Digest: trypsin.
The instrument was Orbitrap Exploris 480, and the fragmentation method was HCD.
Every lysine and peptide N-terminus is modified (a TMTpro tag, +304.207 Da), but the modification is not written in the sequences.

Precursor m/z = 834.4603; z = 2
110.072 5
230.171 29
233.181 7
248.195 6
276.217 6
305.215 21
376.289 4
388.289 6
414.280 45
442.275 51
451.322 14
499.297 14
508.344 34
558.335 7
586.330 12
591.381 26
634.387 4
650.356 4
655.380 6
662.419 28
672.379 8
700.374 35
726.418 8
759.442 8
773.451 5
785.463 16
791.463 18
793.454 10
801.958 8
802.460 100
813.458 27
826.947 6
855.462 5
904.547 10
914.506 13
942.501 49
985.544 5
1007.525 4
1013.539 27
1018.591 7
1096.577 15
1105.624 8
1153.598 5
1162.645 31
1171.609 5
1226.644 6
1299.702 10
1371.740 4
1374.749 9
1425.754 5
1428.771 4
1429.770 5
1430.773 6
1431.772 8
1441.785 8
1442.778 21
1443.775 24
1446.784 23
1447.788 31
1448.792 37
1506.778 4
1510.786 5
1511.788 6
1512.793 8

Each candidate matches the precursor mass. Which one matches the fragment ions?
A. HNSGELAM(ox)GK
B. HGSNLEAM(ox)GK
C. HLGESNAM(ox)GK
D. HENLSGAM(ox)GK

B - HGSNLEAM(ox)GK. Matching the b and y ions to the spectrum gives 9 for A, 13 for B, 8 for C and 8 for D.

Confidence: confident
Annotation: 110.072: immonium H; 305.215: tag ion; 414.280: a1; 442.275: b1; 451.322: y1; 499.297: b2; 508.344: y2; 558.335: a3; 586.330: b3; 591.381: y3-CH4SO; 655.380: y3; 662.419: y4-CH4SO; 672.379: a4; 700.374: b4; 726.418: y4; 785.463: a5; 791.463: y5-CH4SO; 802.460: p-CH4SO 2+; 813.458: b5; 855.462: y5; 904.547: y6-CH4SO; 914.506: a6; 942.501: b6; 985.544: a7; 1013.539: b7; 1018.591: y7-CH4SO; 1096.577: b8-CH4SO; 1105.624: y8-CH4SO; 1153.598: b9-CH4SO; 1162.645: y9-CH4SO; 1226.644: y9